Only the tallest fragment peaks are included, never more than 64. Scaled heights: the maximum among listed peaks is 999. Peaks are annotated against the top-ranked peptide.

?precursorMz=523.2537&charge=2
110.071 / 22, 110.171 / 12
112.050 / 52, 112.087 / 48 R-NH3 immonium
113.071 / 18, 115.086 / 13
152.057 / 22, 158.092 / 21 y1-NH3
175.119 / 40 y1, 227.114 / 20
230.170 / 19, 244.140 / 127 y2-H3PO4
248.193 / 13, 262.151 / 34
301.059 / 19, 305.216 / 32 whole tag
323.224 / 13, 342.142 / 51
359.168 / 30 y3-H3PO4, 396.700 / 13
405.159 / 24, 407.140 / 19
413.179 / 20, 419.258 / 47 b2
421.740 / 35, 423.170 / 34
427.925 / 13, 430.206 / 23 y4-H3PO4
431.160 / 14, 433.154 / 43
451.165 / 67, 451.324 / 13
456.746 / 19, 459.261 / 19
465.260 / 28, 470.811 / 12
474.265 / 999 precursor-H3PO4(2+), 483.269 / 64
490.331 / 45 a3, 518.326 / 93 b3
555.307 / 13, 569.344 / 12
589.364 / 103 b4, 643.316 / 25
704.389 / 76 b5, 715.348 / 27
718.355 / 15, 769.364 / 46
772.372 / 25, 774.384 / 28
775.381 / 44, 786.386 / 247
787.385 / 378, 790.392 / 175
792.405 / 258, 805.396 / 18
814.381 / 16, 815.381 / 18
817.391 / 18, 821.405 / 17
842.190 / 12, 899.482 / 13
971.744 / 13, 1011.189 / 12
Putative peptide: (tmtpro)-GGVADS(ph)R (prob. 98%)
Mods: a TMTpro tag on the N-terminus and phosphorylation on S6
Elemental formula: C33[13C]7H70N11[15N]2O17P
Monoisotopic mass: 1044.4926 Da
Precursor error: +0.3 ppm
Protein match: Choline transporter-like protein 1 (SLC44A1, Q8WWI5)
Protein positions: 639-645
Measured neutral mass: 1044.493 Da
Residues the ladder does not order: G1-G2

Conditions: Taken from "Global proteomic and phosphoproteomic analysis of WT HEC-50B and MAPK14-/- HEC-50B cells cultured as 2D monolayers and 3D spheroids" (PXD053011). Biological source: Homo sapiens. Sample details: strain: HEC-50B; material: cells; time: 12 days culture; extract: phosphopeptides (Fe-NTA enrichment); mixed conditions: wild type and MAPK14 knockout, 2D monolayer and 3D spheroid; fraction: 4. The enzyme used for digestion was trypsin. How were the spectra acquired? On Orbitrap Exploris 480, using HCD.